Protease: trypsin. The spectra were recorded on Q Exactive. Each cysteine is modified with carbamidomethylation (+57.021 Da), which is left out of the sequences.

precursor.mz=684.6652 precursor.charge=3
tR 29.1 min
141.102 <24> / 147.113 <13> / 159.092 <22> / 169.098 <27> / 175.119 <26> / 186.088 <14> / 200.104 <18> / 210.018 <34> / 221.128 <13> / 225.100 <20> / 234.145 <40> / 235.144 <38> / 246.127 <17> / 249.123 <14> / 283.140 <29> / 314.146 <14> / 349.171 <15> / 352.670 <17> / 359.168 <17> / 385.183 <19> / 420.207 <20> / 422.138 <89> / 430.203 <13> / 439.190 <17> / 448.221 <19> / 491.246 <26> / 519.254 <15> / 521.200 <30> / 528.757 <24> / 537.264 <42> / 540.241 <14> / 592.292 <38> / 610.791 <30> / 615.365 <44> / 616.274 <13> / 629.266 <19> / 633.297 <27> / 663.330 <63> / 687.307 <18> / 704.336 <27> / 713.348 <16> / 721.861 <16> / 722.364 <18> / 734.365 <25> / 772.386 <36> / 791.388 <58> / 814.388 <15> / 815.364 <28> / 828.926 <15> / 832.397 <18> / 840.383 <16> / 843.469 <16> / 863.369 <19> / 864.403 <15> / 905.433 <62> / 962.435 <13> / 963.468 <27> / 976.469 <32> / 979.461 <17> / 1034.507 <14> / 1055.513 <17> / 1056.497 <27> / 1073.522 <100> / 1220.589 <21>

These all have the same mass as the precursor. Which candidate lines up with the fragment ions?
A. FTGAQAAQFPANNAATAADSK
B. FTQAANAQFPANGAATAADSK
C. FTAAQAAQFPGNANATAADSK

B, that is, FTQAANAQFPANGAATAADSK. For the b and y ions, the match counts are 11 for A, 22 for B and 11 for C.

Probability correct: 99%
Annotation: {"int(PA-CO)": 141.102, "y1": 147.113, "int(PA)": 169.098, "int(AN)": 186.088, "int(QA)": 200.104, "a2": 221.128, "y2": 234.145, "y5^2": 246.127, "b2": 249.123, "int(PAN)": 283.140, "int(NAQ)": 314.146, "y3": 349.171, "b3-H2O": 359.168, "int(QAAN)": 385.183, "y4": 420.207, "b4": 448.221, "y5": 491.246, "b5": 519.254, "y12^2": 537.264, "y6": 592.292, "b6-NH3": 616.274, "b6": 633.297, "y7": 663.330, "b7-NH3": 687.307, "b7": 704.336, "y8": 734.365, "y9": 791.388, "b8-H2O": 814.388, "b8-NH3": 815.364, "b8": 832.397, "y10": 905.433, "b9-NH3": 962.435, "y11": 976.469, "b9": 979.461, "y12-H2O": 1055.513, "y12-NH3": 1056.497, "y12": 1073.522, "y13": 1220.589}